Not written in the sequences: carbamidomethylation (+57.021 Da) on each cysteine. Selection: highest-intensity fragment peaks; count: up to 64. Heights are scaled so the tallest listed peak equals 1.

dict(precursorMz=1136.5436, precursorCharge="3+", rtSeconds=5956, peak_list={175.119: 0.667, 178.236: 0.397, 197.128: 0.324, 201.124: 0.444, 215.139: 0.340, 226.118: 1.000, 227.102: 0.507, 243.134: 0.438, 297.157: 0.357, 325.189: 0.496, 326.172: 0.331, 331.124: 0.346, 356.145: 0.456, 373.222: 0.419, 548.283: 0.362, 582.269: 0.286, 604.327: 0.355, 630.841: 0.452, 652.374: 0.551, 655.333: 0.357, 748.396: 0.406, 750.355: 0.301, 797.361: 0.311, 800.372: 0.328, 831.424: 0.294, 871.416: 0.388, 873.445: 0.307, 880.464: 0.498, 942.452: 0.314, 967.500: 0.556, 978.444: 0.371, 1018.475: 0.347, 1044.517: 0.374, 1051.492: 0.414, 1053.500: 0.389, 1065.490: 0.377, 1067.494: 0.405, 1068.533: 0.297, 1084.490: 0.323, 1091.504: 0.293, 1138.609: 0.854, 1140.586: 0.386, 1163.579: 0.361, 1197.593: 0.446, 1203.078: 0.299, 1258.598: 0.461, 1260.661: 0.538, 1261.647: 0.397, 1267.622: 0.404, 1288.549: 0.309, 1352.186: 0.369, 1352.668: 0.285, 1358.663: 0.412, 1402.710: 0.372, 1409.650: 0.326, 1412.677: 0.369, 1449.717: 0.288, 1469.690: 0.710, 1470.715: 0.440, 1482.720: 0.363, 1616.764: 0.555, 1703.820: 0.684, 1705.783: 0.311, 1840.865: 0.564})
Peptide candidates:
1. LSDQCTGLQGFLVFHSFGGGTGSGFTSLLMER selected as M+1 0.30
2. LSDQCTGLQ[Deamidated]GFLVFHSFGGGTGSGFTSLLMER 0.20
3. something else 0.50
Neutral mass: 3406.609 Da (M+1 peak)
Assignments for the leading candidate: 175.119: y(1) | 201.124: b(2) | 331.124: int. SDQ | 548.283: y(4) | 748.396: y(6) | 800.372: y(16)-17^2 | 831.424: y(7)-18 | 1140.586: y(10) | 1197.593: y(11) | 1412.677: y(14) | 1469.690: y(15) | 1616.764: y(16) | 1703.820: b(15) | 1840.865: y(18)

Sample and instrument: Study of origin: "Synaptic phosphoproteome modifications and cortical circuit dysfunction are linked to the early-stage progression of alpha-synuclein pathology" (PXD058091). Sampled organism(s): Mus musculus. Sample conditions: strain: C57; material: sensorimotor cortex homogenate; treatment: alpha-synuclein preformed fibrils; time: 3 months post-injection; extract: phosphopeptide enrichment (PolyMAC). Protease for the digest: trypsin. Fragmentation: HCD; instrument: Orbitrap Fusion Lumos.